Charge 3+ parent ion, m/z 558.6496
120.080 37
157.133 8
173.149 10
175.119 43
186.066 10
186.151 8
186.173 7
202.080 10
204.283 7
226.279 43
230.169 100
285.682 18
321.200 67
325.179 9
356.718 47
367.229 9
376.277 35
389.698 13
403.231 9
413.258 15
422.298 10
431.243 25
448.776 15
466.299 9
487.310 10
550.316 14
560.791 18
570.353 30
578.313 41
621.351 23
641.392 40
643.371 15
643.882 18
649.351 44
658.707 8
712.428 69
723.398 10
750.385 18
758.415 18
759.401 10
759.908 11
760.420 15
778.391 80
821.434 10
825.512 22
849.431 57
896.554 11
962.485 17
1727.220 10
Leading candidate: [+229.1629]-SNFAEALAAH[+57.0215]K[+229.1629]
Match probability: 90%
Alternative assignments: none close
Modified residues: a TMT 6/10/11-plex tag on the N-terminus, carbamidomethylation on H10 and a TMT 6/10/11-plex tag on K11 | Elemental formula: C69[13C]8H122N18[15N]2O21 | Calculated mass: 1672.9302 Da | Explained intensity: 68% | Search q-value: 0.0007 | Precursor neutral mass: 1672.927 Da | Order taken from the database: S1-N2
Ion assignments: 376.277: y1+, 570.353: y2+, 285.682: y2++, 641.392: y3+, 321.200: y3++, 712.428: y4+, 356.718: y4++, 825.512: y5+, 413.258: y5++, 896.554: y6+, 448.776: y6++, 431.243: b2+, 578.313: b3+, 649.351: b4+, 778.391: b5+, 849.431: b6+, 550.316: a3+, 621.351: a4+, 821.434: a6+, 120.080: Imm-F, 230.169: whole tag

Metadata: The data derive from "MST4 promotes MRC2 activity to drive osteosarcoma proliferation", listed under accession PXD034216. Sample organism: Homo sapiens. Recorded for this sample: strain: SaOS-2; material: osteosarcoma cells; tmt mix: MST4 overexpression and empty vector control, three replicates each. Proteins were digested with trypsin. Instrument: Orbitrap Fusion; fragmentation: HCD.